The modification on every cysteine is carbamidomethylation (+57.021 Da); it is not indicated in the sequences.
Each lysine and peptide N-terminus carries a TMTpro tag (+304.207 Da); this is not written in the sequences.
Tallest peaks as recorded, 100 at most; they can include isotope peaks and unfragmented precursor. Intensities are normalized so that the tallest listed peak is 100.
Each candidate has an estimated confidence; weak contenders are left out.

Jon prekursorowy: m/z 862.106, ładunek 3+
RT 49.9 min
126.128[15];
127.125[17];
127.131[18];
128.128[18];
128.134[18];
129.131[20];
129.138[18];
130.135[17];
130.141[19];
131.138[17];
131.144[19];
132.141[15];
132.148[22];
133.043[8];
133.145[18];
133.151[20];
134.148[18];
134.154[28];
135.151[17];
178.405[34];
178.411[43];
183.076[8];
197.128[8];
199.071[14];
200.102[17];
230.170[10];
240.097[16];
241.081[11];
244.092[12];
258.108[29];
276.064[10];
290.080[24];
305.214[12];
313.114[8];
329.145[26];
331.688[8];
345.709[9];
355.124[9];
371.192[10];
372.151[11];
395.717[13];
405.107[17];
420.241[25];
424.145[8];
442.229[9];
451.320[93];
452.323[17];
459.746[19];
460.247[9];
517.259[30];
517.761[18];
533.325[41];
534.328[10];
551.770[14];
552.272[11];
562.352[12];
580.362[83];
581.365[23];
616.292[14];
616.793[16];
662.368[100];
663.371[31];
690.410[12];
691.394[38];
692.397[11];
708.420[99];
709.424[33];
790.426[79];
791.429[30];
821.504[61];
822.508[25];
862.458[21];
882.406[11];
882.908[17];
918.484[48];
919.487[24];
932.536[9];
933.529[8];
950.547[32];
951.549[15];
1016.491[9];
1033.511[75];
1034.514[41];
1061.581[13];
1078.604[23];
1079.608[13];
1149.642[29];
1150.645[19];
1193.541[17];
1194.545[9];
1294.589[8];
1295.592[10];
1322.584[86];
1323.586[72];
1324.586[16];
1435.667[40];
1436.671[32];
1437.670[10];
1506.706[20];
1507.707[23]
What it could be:
1. DLEQQDCEIAQEIQEK: high, 99%
Modified residues: only the fixed ones
Elemental formula: C96[13C]14H180N24[15N]4O40S
Explained intensity: 85%
Cleavages seen: 15 of 15
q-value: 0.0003
Protein match: Coiled-coil domain-containing protein 50 (CCDC50, Q8IVM0)
Measured neutral mass: 2583.296 Da
Labelled peaks:
* 126.128 = reporter ion
* 127.125 = reporter ion
* 127.131 = reporter ion
* 128.128 = reporter ion
* 128.134 = reporter ion
* 129.131 = reporter ion
* 129.138 = reporter ion
* 130.135 = reporter ion
* 130.141 = reporter ion
* 131.138 = reporter ion
* 131.144 = reporter ion
* 132.141 = reporter ion
* 132.148 = reporter ion
* 133.043 = immonium C(cam)
* 133.145 = reporter ion
* 133.151 = reporter ion
* 134.148 = reporter ion
* 134.154 = reporter ion
* 135.151 = reporter ion
* 200.102 = AQ internal
* 240.097 = EQ-H2O internal
* 244.092 = QD internal
* 258.108 = EQ internal
* 276.064 = DC internal
* 290.080 = CE internal
* 305.214 = whole tag
* 329.145 = AQE internal
* 345.709 = y3-H2O 2+
* 371.192 = LEQ internal
* 372.151 = QQD internal
* 405.107 = DCE internal
* 420.241 = b1
* 442.229 = EIAQ internal
* 451.320 = y1
* 452.323 = y1 13C
* 533.325 = b2
* 534.328 = b2 13C
* 562.352 = y2-H2O
* 580.362 = y2
* 581.365 = y2 13C
* 662.368 = b3
* 663.371 = b3 13C
* 690.410 = y3-H2O
* 691.394 = y3-NH3
* 692.397 = y3-NH3 13C
* 708.420 = y3
* 709.424 = y3 13C
* 790.426 = b4
* 791.429 = b4 13C
* 821.504 = y4
* 822.508 = y4 13C
* 918.484 = b5
* 919.487 = b5 13C
* 932.536 = y5-H2O
* 950.547 = y5
* 951.549 = y5 13C
* 1016.491 = b6-NH3
* 1033.511 = b6
* 1034.514 = b6 13C
* 1061.581 = y6-NH3
* 1078.604 = y6
* 1079.608 = y6 13C
* 1149.642 = y7
* 1150.645 = y7 13C
* 1193.541 = b7
* 1194.545 = b7 13C
* 1294.589 = a8
* 1295.592 = a8 13C
* 1322.584 = b8
* 1323.586 = b8 13C
* 1324.586 = b8 13C2
* 1435.667 = b9
* 1436.671 = b9 13C
* 1437.670 = b9 13C2
* 1506.706 = b10
* 1507.707 = b10 13C

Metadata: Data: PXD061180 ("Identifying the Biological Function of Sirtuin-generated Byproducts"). Organism(s): Homo sapiens. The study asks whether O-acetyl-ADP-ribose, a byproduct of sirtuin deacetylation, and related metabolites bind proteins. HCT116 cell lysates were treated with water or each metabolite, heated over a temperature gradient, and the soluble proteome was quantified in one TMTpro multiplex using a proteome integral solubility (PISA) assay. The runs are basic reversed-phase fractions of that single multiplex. Sample details: strain: HCT116; material: cell lysate; extract: soluble fraction after 48-58 °C heat gradient; multiplexed treatments: water control, O-acetyl-ADP-ribose, ADP-ribose, nicotinamide, NAD, AMP (1 mM each). Digested with trypsin. The fragmentation method was HCD, and the measurements were made on Orbitrap Fusion Lumos.